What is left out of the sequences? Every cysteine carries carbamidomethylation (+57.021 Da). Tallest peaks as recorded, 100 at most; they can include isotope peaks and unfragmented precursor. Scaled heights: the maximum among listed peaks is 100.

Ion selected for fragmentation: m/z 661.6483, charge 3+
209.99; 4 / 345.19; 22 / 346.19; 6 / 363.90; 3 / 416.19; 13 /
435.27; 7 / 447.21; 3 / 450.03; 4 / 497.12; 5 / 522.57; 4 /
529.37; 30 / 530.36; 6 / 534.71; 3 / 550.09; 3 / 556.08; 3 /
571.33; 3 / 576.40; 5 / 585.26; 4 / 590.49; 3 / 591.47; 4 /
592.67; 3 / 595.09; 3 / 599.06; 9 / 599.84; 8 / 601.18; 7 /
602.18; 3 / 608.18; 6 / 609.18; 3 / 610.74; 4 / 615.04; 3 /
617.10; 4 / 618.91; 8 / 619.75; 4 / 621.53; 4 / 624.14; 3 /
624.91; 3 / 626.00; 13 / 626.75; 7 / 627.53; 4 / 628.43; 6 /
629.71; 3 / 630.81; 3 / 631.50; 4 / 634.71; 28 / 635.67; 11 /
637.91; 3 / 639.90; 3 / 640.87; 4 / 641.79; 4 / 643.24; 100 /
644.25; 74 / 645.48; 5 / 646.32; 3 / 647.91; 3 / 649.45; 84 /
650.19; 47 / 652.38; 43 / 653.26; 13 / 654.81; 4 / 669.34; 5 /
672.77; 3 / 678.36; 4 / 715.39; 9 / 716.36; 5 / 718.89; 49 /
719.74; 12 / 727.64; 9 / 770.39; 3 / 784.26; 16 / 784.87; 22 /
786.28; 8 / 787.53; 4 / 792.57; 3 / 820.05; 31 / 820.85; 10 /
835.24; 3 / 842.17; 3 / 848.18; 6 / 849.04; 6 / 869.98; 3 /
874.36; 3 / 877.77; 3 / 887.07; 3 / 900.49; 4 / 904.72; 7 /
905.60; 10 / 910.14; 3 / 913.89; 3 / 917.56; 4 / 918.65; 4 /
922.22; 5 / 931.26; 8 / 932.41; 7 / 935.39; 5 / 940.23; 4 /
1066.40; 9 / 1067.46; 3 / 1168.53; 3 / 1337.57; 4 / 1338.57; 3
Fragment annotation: 345.19 = y3 | 416.19 = y4 | 529.37 = y5 | 628.43 = y6 | 715.39 = y7 | 917.56 = y9 | 654.81 = y12 2+ | 1066.40 = b9 | 599.06 = b10 2+ | 634.71 = b11 2+ | 727.64 = b13 2+ | 784.26 = b14 2+ | 820.05 = b15 2+ | 786.28 = b7-H2O | 626.00 = b11-H2O 2+ | 718.89 = b13-H2O 2+ | 530.36 = y5 isotope | 716.36 = y7 isotope | 1067.46 = b9 isotope
Proposed sequence: VMDITDEDM[Oxidation]MASVIAGIR (confidence 75%); or VM[Oxidation]DITDEDMMASVIAGIR (confidence 10%)
Protein match: 60S acidic ribosomal protein P0 (CHLRE_12g520500v5, A8J5Z0)
Position in protein: 211-228
Neutral mass: 1981.923 Da

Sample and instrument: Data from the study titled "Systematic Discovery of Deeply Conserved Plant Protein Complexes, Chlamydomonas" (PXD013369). The sample was prepared from Chlamydomonas reinhardtii. Recorded for this sample: run type: fraction series; strain: UTEX 2337 (cell wall-less); material: whole cells; extract: nuclear extract (CelLytic PN kit); method: size exclusion fractionation (BioSep-SEC-s4000), Orbitrap Fusion; fraction: 14. Peptides were generated by digestion with trypsin. Expect fragment mass errors of up to 0.5 m/z.